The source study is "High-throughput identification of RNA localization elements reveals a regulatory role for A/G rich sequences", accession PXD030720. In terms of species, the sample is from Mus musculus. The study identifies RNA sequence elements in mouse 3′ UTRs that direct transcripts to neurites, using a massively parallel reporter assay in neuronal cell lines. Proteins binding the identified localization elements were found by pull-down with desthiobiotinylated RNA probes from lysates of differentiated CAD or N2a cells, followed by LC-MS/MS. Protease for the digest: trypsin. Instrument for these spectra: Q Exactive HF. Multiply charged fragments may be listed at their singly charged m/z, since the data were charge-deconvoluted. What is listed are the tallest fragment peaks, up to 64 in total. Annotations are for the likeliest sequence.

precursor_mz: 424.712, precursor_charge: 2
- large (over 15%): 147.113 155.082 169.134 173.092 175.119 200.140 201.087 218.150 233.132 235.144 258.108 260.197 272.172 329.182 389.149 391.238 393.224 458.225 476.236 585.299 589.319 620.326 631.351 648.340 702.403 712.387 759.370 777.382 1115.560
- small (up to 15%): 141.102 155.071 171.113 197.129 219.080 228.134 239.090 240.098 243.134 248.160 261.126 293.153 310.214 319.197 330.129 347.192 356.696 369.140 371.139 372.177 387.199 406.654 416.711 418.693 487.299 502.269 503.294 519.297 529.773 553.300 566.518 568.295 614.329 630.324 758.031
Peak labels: y1 at 147.113; a2 at 173.092; b2 at 201.087; y2 at 260.197; b3 at 330.129; EQM-H2O internal at 371.139; EQM internal at 389.149; y3 at 391.238; y4-NH3 at 502.269; y4 at 519.297; y5-H2O at 630.324; y5 at 648.340; y6-H2O at 759.370; y6 at 777.382
Candidate: AEEQMLK
ID confidence: 99%
PTMs: none | Calculated mass: 847.4110 Da | Matched intensity: 30% | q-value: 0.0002 | Species: Mus musculus | Measured neutral mass: 847.409 Da | Residues whose order the peaks leave open: none